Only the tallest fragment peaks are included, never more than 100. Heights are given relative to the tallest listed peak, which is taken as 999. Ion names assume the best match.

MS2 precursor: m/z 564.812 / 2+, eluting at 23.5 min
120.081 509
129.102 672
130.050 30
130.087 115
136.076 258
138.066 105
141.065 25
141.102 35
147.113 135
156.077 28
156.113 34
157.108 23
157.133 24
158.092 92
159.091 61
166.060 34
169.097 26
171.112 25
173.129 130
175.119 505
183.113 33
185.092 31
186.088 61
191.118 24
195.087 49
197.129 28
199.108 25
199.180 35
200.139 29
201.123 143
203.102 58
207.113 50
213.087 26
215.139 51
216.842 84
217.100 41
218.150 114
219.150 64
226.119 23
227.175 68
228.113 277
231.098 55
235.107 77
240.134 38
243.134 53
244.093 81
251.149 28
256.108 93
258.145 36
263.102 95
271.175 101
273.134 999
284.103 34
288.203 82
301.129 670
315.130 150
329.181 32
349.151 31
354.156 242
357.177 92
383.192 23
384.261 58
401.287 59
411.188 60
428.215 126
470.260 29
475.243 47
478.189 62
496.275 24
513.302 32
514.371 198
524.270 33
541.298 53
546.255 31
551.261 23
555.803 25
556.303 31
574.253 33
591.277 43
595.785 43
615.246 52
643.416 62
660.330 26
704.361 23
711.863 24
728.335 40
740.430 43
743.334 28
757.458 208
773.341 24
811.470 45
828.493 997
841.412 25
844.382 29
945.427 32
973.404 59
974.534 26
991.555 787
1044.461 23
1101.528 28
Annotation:
m/z 175.119: y1
m/z 288.203: y2
m/z 401.287: y3
m/z 514.371: y4
m/z 643.416: y5
m/z 757.458: y6
m/z 828.493: y7
m/z 991.555: y8
m/z 301.129: b2
m/z 615.246: b5
m/z 728.335: b6
m/z 841.412: b7
m/z 157.108: y1-H2O
m/z 158.092: y1-NH3
m/z 271.175: y2-NH3
m/z 384.261: y3-NH3
m/z 740.430: y6-NH3
m/z 811.470: y7-NH3
m/z 974.534: y8-NH3
m/z 354.156: b3-H2O
m/z 273.134: a2
m/z 555.803: p-H2O 2+
m/z 556.303: p-NH3 2+
m/z 186.088: AN internal
m/z 199.180: LL-CO internal
m/z 207.113: YA-CO internal
m/z 215.139: EL-CO internal
m/z 227.175: LL internal
m/z 235.107: YA internal
m/z 243.134: EL internal
m/z 244.093: NE internal
m/z 315.130: ANE internal
m/z 349.151: YAN internal
m/z 357.177: NEL internal
m/z 428.215: ANEL internal
m/z 470.260: NELL internal
m/z 478.189: YANE internal
m/z 136.076: immonium Y
ID: HYANELLLR
Match probability: 99%
Chemical formula: C51H81N15O14
Calculated monoisotopic mass: 1127.6087 Da
Intensity explained: 61%
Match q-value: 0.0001
Cleavage: one end was not made by the enzyme

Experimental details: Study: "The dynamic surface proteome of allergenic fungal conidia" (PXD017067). Recorded for this sample: organism: Alternaria alternata; material: resting conidia. Peptides were produced with trypsin as the protease. Spectrometer: Q Exactive.